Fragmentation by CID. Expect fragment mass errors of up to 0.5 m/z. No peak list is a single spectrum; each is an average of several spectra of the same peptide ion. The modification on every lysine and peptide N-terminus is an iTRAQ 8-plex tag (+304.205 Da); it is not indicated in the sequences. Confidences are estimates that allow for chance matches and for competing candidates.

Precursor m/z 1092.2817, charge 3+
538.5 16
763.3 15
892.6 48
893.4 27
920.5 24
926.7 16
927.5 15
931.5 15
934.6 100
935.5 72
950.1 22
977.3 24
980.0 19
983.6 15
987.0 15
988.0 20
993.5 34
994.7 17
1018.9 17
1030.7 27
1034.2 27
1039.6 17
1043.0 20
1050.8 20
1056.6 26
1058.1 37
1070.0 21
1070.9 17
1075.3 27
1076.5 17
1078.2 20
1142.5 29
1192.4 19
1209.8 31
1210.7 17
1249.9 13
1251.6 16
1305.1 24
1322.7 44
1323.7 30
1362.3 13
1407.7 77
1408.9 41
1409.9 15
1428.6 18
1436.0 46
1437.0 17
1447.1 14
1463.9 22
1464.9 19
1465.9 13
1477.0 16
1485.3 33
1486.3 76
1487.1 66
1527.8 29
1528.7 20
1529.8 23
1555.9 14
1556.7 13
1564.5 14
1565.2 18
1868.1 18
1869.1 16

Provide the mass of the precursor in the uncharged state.
3273.823 Da = 3 × (m/z − 1.00728).

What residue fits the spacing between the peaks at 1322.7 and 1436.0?
The observed gap, 113.3, agrees with the residue mass of leucine or isoleucine (L/I), 113.1.

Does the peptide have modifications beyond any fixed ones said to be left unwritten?
The answer is no.

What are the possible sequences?
NNVMFEGILLKPSMVTPGAESK
Probability correct: 0.99
Alternative assignments: n/a

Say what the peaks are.
b11^2 (934.6); y11 (1407.7); y6 (892.6); b10 (1436.0); b9 (1322.7); y11 M+1 (1408.9); y7 (993.5); b8 (1209.8); b9 M+1 (1323.7); y6 M+1 (893.4); b19^2 (1305.1); y13^2 (977.3); y12^2 (920.5); b16^2 (1192.4); b11 (1868.1); b10 M+1 (1437.0); b8 M+1 (1210.7); y7 M+1 (994.7); b6 (1039.6); y2 (538.5); b11 M+1 (1869.1); b4 (763.3)

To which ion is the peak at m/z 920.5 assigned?
The ion y12^2 accounts for m/z 920.5: the last 12 residues (KPSMVTPGAESK), charge 2+.